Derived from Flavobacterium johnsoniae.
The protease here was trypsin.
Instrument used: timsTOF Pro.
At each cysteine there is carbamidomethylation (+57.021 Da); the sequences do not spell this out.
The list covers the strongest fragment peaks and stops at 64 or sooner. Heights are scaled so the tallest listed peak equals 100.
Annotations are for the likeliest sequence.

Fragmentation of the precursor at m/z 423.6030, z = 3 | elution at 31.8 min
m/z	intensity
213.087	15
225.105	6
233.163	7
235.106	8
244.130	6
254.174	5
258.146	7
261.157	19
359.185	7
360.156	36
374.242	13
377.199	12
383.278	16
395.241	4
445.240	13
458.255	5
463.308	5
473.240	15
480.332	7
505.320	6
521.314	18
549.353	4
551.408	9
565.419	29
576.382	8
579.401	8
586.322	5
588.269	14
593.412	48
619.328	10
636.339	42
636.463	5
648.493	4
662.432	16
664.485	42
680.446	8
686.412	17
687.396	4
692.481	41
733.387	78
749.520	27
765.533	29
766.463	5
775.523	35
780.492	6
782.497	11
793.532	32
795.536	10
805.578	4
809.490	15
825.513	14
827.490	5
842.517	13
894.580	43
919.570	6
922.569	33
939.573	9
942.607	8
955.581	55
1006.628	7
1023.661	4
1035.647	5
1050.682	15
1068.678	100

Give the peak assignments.
  377.199 y3 +TEK
  686.412 y6 +PIV
  842.517 y7 +R
  955.581 y8 +I
  1068.678 y9 +I
  680.446 b6
  793.532 b7 +I
  258.146 y2-18
  458.255 y4-18
  1050.682 y9-18
  662.432 b6-18
  775.523 b7-18
  765.533 a7
  383.278 int. IIR
  480.332 int. IIRP

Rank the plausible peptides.
SIIIRPIVTEK (99%)
Looks chimeric with: LPDFINK [z=2] - y2 261.157, y3 374.242, b4 473.240, b5 586.322, y5 636.339, y6 733.387